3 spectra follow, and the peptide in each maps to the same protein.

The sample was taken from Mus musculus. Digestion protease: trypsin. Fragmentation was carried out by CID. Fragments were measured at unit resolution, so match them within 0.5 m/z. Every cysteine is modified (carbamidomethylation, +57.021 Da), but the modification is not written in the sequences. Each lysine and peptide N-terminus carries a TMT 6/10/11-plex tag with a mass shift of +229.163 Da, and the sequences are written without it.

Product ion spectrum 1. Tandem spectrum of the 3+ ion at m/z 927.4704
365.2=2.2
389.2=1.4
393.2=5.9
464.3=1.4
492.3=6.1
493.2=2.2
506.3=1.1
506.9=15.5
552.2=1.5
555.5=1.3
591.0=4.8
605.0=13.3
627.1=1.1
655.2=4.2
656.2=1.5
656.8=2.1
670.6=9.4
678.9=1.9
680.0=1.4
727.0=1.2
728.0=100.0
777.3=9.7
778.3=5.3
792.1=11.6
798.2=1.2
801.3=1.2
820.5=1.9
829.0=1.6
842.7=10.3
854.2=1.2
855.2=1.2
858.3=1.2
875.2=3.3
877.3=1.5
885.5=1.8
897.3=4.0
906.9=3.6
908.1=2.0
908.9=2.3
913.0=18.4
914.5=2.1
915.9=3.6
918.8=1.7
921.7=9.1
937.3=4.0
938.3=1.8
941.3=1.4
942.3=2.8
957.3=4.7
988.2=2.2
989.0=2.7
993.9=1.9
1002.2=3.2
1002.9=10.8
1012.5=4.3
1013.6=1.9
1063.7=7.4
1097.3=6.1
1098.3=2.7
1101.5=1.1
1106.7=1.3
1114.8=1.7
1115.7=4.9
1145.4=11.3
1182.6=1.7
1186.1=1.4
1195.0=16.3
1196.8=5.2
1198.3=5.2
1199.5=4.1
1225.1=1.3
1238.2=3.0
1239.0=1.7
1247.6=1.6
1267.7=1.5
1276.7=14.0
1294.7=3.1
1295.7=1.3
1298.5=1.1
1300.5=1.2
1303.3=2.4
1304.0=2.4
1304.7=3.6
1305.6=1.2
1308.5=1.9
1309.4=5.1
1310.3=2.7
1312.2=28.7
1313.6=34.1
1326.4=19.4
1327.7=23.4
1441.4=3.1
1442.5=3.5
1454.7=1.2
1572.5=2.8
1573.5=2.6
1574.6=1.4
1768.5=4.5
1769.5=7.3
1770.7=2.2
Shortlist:
  YVYKPVMDQTCCPQYTIR | 0.99
Fragment assignments: 365.2 (a1) | 393.2 (b1) | 492.3 (b2) | 493.2 (b2 M+1) | 506.9 (b4 2+) | 605.0 (b6 2+) | 655.2 (b3) | 656.2 (b3 M+1) | 670.6 (b7 2+) | 728.0 (b8 2+) | 777.3 (y6) | 778.3 (y6 M+1) | 792.1 (b9 2+) | 842.7 (b10 2+) | 921.7 (parent-H2O 3+) | 937.3 (y7) | 938.3 (y7 M+1) | 1002.9 (b12 2+) | 1012.5 (b4) | 1013.6 (b4 M+1) | 1063.7 (y15 2+) | 1097.3 (y8) | 1098.3 (y8 M+1) | 1145.4 (y16 2+) | 1195.0 (y17 2+) | 1196.8 (b15 2+) | 1198.3 (y9) | 1199.5 (y9 M+1) | 1309.4 (y10-NH3) | 1310.3 (y10-NH3 M+1) | 1326.4 (y10) | 1441.4 (y11) | 1572.5 (y12) | 1573.5 (y12 M+1) | 1768.5 (y14)

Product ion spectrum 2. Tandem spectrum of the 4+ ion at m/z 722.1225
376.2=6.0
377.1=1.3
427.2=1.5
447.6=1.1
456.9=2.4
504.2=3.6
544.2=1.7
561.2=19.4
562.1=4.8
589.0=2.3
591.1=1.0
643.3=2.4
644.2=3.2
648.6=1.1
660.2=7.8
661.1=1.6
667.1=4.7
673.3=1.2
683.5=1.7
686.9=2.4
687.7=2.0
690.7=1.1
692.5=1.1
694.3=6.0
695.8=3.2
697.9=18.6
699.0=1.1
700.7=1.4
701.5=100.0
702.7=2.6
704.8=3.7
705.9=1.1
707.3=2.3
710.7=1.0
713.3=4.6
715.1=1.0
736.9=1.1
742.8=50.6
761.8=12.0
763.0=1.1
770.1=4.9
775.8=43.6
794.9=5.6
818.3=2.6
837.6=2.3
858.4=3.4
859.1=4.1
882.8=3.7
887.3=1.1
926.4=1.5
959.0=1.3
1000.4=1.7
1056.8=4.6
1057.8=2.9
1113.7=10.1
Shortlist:
  NHQEDPSEEAGVLEYANLVGQK | 0.99
Fragment assignments: 376.2 (y1) | 377.1 (y1 M+1) | 504.2 (y2) | 561.2 (y3) | 562.1 (y3 M+1) | 643.3 (y4-NH3) | 660.2 (y4) | 661.1 (y4 M+1) | 761.8 (b12 2+) | 818.3 (b13 2+) | 882.8 (b14 2+) | 1056.8 (b17 2+) | 1113.7 (b18 2+)

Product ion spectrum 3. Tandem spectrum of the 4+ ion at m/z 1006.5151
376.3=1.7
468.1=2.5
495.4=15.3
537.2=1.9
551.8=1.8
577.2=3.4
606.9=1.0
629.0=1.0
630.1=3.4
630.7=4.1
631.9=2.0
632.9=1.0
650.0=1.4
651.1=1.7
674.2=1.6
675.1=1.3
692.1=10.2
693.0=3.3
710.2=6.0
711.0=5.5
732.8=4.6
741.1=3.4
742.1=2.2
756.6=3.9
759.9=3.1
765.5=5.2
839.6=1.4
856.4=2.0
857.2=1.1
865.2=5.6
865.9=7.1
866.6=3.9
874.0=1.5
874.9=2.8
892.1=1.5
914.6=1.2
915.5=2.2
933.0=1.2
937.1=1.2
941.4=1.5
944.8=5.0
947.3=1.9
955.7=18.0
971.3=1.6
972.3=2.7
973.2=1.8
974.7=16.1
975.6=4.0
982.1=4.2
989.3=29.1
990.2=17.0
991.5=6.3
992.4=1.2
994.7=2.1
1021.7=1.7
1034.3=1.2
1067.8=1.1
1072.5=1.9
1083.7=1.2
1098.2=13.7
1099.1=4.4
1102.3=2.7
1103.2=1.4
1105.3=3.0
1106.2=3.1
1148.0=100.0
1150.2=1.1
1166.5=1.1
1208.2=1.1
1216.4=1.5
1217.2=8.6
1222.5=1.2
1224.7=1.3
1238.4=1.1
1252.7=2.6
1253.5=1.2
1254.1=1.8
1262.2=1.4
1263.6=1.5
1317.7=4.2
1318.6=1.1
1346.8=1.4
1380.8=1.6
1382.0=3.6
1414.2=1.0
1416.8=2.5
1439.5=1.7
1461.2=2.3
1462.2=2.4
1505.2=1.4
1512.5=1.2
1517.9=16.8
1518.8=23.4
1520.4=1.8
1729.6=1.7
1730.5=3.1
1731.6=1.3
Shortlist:
  GQYRPSDLLCPETYVWVPIEQCLPSLDNSK | 0.99
Fragment assignments: 495.4 (y7 2+) | 577.2 (y3) | 692.1 (y4) | 693.0 (y4 M+1) | 955.7 (b14 2+) | 989.3 (y7) | 990.2 (y7 M+1) | 1098.2 (b16 2+) | 1148.0 (b17 2+) | 1252.7 (b19 2+) | 1461.2 (b22 2+) | 1517.9 (b23 2+)

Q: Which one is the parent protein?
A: Arginyl-tRNA--protein transferase 1 (Ate1, Q9Z2A5).

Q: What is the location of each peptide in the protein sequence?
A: YVYKPVMDQTCCPQYTIR (61-78), GQYRPSDLLCPETYVWVPIEQCLPSLDNSK (418-447), NHQEDPSEEAGVLEYANLVGQK (485-506).

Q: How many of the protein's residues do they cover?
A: 70 of 516 residues covered (14%).